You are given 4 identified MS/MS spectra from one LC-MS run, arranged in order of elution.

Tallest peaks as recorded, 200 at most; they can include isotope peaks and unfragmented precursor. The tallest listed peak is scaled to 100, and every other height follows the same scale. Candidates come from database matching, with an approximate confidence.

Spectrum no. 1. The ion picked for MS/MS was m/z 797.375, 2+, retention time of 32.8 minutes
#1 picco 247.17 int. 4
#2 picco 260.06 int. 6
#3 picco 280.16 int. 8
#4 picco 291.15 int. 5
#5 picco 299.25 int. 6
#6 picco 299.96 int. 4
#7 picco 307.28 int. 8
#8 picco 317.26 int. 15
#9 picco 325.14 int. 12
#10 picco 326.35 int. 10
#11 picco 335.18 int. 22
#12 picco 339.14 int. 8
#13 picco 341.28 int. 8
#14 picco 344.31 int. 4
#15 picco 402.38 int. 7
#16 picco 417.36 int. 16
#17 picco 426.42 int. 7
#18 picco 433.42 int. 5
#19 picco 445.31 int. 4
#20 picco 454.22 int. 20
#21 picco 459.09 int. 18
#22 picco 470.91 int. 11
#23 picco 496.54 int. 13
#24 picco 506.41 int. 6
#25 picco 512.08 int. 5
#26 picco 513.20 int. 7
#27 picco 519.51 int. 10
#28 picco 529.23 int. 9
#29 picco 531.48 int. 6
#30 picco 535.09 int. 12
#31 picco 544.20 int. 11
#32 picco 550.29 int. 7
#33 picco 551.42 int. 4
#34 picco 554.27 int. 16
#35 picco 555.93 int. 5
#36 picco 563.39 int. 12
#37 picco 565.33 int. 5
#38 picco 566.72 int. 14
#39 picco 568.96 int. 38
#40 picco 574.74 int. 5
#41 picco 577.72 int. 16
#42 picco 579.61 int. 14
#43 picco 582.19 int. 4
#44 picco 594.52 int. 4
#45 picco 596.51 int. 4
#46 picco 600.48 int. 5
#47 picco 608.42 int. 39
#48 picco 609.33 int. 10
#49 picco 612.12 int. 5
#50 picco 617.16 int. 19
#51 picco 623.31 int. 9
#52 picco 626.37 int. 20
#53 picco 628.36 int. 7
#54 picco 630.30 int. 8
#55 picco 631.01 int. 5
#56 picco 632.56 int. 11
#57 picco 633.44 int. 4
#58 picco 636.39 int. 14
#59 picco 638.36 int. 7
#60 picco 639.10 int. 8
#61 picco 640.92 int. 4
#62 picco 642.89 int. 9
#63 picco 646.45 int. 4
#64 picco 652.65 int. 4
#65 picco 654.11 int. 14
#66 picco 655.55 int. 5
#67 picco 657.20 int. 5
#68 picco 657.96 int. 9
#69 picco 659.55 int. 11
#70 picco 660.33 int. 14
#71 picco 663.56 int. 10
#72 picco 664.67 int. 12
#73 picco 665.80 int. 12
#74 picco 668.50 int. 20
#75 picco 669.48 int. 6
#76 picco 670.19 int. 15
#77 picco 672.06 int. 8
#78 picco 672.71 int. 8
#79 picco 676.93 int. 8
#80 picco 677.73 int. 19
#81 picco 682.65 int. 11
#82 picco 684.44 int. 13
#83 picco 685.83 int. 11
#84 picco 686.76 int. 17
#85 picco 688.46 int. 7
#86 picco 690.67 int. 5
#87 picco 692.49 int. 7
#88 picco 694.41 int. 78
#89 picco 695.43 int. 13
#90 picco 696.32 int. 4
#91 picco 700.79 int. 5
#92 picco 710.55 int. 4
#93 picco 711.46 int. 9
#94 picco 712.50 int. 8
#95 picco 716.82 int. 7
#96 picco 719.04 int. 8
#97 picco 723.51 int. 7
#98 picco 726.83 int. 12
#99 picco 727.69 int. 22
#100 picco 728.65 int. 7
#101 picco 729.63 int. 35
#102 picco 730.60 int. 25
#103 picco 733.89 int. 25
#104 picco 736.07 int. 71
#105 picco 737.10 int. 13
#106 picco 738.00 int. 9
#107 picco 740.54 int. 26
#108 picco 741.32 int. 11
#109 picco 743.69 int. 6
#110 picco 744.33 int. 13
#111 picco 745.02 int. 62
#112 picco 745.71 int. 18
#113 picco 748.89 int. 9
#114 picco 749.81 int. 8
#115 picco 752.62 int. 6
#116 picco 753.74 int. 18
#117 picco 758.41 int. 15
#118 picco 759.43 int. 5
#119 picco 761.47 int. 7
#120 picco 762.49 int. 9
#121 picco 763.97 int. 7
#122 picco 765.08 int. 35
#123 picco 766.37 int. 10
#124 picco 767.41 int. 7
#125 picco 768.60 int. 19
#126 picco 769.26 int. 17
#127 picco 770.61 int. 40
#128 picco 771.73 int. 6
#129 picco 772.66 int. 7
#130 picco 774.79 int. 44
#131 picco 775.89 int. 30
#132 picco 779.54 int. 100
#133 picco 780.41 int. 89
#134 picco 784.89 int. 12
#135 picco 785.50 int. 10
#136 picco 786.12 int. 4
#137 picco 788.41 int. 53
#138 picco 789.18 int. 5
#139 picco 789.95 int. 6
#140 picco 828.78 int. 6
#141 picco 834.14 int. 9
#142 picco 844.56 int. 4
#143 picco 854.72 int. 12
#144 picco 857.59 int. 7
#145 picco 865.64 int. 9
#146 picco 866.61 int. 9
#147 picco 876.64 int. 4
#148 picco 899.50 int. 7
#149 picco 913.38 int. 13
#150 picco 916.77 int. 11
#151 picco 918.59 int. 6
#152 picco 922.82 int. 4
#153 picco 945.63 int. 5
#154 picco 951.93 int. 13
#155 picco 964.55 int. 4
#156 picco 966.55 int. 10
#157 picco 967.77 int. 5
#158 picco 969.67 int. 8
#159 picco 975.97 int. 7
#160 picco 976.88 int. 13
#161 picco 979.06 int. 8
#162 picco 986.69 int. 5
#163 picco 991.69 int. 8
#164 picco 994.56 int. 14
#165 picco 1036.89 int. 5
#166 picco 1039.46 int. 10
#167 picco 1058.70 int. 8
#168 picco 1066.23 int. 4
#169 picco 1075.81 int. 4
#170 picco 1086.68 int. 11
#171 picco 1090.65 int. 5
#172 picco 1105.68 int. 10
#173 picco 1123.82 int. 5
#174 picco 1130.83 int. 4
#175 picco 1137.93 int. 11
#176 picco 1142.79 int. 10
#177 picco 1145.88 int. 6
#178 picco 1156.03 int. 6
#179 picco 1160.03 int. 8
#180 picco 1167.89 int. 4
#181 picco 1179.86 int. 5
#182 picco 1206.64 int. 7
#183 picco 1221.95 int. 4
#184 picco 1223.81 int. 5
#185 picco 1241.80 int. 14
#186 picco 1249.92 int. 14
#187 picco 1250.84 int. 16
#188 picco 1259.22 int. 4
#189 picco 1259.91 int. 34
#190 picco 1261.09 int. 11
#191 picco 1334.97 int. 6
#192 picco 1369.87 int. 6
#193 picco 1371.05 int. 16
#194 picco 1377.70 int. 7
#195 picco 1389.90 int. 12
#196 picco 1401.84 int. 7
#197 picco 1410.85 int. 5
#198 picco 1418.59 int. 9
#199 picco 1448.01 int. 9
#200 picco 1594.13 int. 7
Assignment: ETIQQEKEC[Propionamide]VQTS, 99%
Fragment ions:
335.18	y(3)
608.42	y(5)
865.64	y(7)
994.56	y(8)
1250.84	y(10)
682.65	y(11)²⁺
344.31	b(3)
600.48	b(5)
729.63	b(6)
857.59	b(7)
986.69	b(8)
1259.91	b(10)
694.41	b(11)²⁺
745.02	b(12)²⁺
417.36	y(4)-NH3
1105.68	y(9)-NH3
711.46	b(6)-H2O
969.67	b(8)-NH3
1142.79	b(9)-H2O
1241.80	b(10)-H2O
1369.87	b(11)-H2O
788.41	parent-H2O²⁺
609.33	y(5)+i
1261.09	b(10)+i

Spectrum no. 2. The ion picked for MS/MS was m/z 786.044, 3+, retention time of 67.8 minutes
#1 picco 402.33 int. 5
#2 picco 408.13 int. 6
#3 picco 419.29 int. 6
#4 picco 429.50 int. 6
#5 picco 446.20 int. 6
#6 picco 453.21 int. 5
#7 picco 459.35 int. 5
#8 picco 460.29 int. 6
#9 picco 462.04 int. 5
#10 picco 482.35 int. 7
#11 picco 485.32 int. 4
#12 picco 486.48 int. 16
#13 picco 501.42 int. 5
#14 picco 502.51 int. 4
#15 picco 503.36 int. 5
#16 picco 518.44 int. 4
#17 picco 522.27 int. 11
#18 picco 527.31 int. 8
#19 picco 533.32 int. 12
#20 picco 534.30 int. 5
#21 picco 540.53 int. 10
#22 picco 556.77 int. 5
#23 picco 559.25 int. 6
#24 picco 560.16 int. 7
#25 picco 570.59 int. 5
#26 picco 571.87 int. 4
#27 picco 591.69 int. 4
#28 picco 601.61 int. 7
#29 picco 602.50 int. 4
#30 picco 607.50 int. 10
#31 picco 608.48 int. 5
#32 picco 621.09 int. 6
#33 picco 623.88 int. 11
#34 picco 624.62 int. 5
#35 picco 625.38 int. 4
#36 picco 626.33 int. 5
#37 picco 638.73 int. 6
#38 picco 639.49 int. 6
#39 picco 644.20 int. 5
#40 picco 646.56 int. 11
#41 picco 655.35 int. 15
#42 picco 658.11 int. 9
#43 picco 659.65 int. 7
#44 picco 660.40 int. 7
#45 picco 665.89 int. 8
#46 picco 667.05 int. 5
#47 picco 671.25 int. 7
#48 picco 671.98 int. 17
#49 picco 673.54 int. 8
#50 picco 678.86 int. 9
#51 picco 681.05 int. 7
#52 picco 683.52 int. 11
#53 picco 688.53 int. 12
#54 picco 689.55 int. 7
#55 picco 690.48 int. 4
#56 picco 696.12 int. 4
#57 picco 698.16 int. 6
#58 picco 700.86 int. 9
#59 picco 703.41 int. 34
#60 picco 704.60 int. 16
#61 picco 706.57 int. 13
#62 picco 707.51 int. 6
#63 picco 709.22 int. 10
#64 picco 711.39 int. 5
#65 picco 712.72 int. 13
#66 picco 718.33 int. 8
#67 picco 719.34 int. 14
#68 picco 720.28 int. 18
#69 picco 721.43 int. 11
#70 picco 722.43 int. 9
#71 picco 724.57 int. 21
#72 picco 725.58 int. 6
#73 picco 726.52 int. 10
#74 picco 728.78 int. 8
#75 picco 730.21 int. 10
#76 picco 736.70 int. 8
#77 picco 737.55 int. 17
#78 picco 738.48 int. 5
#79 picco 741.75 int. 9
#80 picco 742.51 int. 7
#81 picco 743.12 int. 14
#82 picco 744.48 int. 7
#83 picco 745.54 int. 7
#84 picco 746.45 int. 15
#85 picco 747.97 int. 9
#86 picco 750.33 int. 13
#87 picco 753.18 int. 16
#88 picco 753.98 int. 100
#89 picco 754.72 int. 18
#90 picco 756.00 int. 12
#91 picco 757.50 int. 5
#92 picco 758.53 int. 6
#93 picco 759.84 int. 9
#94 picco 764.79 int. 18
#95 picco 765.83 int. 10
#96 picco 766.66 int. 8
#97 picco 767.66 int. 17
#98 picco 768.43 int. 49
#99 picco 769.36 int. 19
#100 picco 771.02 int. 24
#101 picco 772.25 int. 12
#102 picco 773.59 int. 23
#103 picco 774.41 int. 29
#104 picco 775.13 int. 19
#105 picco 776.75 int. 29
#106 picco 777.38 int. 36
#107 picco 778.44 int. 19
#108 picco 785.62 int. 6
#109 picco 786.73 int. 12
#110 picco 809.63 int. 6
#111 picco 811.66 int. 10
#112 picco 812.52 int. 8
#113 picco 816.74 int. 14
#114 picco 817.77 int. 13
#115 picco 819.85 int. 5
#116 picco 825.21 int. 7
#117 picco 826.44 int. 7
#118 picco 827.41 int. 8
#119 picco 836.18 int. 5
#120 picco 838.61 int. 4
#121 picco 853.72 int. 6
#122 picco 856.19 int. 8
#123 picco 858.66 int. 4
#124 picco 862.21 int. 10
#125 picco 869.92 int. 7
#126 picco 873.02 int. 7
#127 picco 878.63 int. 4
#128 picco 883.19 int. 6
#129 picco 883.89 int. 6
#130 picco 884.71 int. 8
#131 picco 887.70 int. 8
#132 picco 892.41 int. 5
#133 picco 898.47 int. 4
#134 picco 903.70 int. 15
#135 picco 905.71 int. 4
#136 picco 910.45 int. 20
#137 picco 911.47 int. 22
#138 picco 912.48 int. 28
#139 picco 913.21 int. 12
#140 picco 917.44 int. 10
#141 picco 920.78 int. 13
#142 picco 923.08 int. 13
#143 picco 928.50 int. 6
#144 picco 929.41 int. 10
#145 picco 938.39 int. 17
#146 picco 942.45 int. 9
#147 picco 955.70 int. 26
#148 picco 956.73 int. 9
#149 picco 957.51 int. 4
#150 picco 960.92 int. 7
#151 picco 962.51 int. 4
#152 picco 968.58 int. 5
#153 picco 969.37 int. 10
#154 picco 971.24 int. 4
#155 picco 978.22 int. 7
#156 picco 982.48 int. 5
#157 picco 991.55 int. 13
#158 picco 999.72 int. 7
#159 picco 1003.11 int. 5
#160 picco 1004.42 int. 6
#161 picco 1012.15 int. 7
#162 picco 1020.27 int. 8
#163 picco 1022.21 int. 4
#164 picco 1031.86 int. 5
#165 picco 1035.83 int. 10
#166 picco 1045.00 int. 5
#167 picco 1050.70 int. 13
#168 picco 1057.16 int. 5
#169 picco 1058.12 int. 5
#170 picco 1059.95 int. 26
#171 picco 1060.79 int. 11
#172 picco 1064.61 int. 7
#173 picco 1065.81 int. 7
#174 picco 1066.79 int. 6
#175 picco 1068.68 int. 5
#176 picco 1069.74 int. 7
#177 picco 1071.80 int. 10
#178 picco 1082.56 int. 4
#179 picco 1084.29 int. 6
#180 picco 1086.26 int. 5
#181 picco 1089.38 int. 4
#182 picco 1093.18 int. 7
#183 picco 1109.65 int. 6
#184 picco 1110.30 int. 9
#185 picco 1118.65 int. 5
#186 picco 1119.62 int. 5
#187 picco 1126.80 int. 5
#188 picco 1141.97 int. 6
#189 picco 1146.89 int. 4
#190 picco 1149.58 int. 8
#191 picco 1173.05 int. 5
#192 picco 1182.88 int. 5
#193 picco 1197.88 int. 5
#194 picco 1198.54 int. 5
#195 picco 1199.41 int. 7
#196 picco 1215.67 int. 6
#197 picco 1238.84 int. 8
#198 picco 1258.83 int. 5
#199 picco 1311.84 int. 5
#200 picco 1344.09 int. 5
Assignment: [Gln->pyro-Glu]-QKEDVEVVGGSDGEGAIGLSSDPK, 90%
Fragment ions:
446.20	y(4)
533.32	y(5)
703.41	y(7)
773.59	y(17)²⁺
910.45	b(8)
771.02	b(16)²⁺
856.19	b(18)²⁺
912.48	b(19)²⁺
887.70	y(19)²⁺ or y(9)
534.30	y(5)+i
704.60	y(7)+i

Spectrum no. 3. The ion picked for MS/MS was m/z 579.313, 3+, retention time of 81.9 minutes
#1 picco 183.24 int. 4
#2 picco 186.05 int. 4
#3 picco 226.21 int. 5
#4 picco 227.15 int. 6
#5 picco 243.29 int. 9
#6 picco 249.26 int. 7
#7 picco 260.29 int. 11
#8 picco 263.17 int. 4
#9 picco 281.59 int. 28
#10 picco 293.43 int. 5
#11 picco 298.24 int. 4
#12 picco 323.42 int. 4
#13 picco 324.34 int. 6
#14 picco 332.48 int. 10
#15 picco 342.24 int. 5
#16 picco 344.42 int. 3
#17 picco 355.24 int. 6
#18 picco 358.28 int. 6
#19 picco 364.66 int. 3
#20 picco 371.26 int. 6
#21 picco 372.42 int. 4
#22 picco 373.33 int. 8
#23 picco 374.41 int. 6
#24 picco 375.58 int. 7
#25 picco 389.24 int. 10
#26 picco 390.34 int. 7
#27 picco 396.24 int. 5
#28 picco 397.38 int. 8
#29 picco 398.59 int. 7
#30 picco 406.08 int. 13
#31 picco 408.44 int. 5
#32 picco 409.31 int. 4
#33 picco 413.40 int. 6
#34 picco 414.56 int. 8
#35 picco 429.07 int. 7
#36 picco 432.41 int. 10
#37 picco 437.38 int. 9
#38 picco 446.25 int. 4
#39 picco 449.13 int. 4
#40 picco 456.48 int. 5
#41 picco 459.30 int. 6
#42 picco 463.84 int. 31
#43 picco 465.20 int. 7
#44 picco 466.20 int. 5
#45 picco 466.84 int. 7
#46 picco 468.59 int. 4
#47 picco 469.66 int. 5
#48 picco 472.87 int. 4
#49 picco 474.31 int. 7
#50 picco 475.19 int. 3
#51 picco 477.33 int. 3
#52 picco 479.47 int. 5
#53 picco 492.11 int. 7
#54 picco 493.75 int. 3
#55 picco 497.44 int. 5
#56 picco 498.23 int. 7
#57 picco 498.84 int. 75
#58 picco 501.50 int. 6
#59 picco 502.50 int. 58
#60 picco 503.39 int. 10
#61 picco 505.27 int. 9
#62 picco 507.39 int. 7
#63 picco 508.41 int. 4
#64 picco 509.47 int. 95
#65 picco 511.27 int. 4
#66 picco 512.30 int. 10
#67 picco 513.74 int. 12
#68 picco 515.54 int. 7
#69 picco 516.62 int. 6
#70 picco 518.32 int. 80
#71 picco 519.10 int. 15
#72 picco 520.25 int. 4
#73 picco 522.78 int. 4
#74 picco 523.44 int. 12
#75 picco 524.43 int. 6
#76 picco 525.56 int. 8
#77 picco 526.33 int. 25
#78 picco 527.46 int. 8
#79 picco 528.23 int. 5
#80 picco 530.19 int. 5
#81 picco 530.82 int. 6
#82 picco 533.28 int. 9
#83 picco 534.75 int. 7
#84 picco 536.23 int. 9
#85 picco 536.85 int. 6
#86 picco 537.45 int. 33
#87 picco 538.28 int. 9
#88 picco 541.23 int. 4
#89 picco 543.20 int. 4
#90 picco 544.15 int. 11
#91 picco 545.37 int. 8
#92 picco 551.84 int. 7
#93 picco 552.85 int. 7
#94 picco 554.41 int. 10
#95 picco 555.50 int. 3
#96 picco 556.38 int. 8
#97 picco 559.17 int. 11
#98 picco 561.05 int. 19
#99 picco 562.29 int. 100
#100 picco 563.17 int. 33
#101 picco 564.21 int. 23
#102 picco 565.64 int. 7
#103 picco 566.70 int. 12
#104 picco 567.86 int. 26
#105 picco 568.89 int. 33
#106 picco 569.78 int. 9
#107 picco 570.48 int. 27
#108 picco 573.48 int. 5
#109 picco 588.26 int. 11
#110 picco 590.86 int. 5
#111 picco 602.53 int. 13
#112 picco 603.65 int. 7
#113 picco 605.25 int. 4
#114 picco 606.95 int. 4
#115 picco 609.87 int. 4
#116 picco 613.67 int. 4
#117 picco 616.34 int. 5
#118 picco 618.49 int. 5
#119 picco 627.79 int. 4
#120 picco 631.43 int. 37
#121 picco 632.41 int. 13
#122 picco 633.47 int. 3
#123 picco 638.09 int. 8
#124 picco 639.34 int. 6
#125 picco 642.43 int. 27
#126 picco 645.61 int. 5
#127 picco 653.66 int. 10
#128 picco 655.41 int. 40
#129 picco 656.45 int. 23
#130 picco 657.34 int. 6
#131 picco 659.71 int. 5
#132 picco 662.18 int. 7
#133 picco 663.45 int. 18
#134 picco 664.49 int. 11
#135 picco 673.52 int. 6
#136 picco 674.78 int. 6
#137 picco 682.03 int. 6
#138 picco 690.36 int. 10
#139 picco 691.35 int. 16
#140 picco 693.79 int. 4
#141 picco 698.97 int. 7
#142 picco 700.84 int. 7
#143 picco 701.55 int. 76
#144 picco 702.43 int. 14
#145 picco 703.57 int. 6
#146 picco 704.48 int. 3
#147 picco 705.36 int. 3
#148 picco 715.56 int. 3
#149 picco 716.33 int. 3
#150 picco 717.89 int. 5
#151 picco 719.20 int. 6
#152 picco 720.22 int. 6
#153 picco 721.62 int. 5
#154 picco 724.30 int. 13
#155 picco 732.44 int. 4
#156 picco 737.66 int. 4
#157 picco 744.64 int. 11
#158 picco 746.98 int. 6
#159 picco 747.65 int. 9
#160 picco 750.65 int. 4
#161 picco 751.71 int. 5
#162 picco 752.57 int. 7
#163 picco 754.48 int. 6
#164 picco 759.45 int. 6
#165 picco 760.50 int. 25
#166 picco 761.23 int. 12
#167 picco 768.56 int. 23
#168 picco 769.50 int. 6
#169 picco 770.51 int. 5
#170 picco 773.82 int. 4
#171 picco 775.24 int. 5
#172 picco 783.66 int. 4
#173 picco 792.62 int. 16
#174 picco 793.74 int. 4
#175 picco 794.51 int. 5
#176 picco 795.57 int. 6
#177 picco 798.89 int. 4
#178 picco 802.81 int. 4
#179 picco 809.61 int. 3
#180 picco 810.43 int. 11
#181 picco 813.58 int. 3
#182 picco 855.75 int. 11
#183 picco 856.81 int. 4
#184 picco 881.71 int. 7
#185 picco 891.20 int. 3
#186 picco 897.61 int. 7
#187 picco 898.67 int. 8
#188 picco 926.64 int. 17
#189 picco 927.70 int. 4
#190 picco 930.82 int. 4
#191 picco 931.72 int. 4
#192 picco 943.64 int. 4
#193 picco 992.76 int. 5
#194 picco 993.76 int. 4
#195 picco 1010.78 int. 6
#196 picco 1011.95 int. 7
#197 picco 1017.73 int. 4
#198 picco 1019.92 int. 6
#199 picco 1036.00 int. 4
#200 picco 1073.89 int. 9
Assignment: KGVLFGVPGAFTPGC[Propionamide]SK, 99%
Fragment ions:
562.29	y(5)
663.45	y(6)
332.48	y(6)²⁺
810.43	y(7)
518.32	y(10)²⁺
567.86	y(11)²⁺
602.53	b(6)
701.55	b(7)
855.75	b(9)
926.64	b(10)
463.84	b(10)²⁺
1073.89	b(11)
537.45	b(11)²⁺
588.26	b(12)²⁺
563.17	y(5)+i
702.43	b(7)+i
856.81	b(9)+i
927.70	b(10)+i

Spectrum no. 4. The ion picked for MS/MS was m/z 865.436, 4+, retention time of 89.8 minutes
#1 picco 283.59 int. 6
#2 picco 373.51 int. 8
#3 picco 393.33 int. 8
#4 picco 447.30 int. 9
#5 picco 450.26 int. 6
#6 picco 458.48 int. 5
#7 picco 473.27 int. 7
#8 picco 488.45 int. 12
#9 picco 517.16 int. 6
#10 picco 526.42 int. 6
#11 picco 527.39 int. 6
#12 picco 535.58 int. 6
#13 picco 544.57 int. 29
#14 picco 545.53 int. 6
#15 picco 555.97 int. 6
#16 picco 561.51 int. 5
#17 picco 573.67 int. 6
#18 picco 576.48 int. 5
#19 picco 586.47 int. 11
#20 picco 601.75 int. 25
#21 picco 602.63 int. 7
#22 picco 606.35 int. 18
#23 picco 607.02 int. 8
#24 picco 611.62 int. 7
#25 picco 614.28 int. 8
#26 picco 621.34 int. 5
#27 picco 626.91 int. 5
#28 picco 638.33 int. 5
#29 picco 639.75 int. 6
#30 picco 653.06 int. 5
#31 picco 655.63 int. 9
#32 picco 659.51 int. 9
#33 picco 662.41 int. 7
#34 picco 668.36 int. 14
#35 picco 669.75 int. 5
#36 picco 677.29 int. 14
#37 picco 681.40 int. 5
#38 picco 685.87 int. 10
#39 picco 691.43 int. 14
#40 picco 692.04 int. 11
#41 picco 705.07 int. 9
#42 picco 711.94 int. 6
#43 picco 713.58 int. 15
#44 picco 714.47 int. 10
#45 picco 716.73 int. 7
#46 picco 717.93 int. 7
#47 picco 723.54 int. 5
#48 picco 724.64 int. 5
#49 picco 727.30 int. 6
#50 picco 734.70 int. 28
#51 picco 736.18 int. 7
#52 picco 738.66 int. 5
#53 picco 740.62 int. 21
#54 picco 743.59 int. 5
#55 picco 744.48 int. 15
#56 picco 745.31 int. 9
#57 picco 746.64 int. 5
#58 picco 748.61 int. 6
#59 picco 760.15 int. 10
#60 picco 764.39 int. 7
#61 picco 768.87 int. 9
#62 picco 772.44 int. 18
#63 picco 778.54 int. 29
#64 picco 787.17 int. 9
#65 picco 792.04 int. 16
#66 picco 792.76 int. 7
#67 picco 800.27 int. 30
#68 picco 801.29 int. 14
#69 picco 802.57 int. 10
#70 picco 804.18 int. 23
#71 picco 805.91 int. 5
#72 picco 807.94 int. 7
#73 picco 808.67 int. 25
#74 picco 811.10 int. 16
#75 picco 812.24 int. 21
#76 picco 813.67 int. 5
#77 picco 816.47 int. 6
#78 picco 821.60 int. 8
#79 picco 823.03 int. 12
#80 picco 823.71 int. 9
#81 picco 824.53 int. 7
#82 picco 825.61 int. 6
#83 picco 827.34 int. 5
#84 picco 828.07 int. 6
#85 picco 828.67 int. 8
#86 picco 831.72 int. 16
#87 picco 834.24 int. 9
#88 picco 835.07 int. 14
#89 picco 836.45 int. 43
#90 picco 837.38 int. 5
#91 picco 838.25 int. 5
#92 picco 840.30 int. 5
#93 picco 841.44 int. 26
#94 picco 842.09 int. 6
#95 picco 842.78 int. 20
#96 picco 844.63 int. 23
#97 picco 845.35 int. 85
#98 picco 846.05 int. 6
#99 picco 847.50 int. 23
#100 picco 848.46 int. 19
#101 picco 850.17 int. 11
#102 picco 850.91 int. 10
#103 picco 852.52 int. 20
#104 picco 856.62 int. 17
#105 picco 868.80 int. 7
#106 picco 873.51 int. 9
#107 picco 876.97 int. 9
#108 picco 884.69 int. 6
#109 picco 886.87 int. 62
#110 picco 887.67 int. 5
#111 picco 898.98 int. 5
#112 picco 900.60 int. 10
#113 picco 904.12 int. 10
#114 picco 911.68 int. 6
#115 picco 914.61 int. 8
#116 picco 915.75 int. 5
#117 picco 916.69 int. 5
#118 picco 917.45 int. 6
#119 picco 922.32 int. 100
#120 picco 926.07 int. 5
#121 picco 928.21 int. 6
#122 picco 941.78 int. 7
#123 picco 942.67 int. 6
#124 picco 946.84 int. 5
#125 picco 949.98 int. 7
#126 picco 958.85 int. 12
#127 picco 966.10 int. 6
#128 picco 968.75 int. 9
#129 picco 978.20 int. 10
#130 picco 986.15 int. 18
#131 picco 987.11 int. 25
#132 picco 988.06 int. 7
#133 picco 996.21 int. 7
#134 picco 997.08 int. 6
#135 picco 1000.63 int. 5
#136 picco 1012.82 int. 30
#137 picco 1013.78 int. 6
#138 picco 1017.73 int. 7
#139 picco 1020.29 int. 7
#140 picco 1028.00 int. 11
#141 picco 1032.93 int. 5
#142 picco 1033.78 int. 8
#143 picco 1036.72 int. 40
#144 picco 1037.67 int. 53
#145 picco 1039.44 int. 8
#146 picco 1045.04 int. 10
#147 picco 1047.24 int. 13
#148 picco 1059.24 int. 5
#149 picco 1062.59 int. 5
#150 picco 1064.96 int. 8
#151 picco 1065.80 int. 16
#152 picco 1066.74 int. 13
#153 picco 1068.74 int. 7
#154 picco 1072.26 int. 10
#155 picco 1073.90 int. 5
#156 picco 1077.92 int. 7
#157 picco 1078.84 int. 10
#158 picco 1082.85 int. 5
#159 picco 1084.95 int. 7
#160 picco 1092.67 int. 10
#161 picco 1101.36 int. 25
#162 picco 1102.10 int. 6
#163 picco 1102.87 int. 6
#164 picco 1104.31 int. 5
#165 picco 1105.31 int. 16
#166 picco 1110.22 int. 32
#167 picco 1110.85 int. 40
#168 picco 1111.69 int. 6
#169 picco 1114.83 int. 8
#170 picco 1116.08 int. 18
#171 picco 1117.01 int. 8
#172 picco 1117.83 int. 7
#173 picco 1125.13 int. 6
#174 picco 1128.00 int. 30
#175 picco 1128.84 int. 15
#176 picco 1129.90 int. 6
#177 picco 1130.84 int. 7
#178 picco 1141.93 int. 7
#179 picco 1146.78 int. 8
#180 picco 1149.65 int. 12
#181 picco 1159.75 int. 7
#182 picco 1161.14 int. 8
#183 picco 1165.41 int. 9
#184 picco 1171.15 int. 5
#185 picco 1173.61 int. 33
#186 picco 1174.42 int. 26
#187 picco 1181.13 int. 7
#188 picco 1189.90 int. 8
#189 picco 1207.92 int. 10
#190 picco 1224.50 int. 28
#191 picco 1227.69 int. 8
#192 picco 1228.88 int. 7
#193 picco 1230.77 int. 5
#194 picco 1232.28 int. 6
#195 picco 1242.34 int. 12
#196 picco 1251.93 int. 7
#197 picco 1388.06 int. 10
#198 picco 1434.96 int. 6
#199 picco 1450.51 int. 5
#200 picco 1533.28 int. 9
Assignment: IDDLEKNIADLM[Oxidation]TQAGVEELESENKIPATQK, 99%
Fragment ions:
447.30	y(4)
544.57	y(5)
886.87	y(16)²⁺
922.32	y(17)²⁺
986.15	y(18)²⁺
1036.72	y(19)²⁺
1110.22	y(20)²⁺
1224.50	y(22)²⁺
586.47	b(5)
828.67	b(7)
941.78	b(8)
1012.82	b(9)
1388.06	b(12)
844.63	b(15)²⁺
987.11	b(18)²⁺
545.53	y(5)+i
1013.78	b(9)+i

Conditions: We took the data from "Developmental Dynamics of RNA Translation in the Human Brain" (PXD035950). Sample species: Homo sapiens. Sample conditions: material: neurons. Protease used: trypsin. MS instrument: LTQ Orbitrap Velos | fragmentation: CID. MS2 resolution: low (0.5 m/z tolerance).